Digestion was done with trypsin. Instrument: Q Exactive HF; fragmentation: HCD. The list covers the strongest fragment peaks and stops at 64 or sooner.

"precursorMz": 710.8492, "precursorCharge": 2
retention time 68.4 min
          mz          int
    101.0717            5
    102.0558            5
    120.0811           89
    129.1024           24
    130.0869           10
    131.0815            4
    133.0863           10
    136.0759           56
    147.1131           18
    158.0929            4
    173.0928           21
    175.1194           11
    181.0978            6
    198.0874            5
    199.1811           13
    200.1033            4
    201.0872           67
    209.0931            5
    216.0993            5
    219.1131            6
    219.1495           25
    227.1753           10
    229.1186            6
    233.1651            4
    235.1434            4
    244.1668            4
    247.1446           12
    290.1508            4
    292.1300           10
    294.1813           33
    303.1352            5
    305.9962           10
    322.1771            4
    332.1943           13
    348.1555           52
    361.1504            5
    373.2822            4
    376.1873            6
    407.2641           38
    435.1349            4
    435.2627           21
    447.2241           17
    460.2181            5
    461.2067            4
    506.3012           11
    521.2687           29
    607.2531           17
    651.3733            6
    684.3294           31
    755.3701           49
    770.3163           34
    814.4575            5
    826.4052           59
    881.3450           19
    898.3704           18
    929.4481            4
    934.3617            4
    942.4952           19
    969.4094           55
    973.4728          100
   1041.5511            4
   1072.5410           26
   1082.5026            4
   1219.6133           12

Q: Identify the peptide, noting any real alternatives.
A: QPLLAQYC[+57.0215]DGQK
Conf.: 0.99

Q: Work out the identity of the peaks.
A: 101.0717 (a1); 129.1024 (y1-H2O); 130.0869 (y1-NH3); 136.0759 (imm(Y)); 147.1131 (y1); 209.0931 (b2-NH3); 322.1771 (b3-NH3); 332.1943 (y3); 435.2627 (b4-NH3); 447.2241 (y4); 506.3012 (b5-NH3); 607.2531 (y5); 651.3733 (b6); 770.3163 (y6); 814.4575 (b7); 881.3450 (y7-NH3); 898.3704 (y7); 969.4094 (y8); 1082.5026 (y9)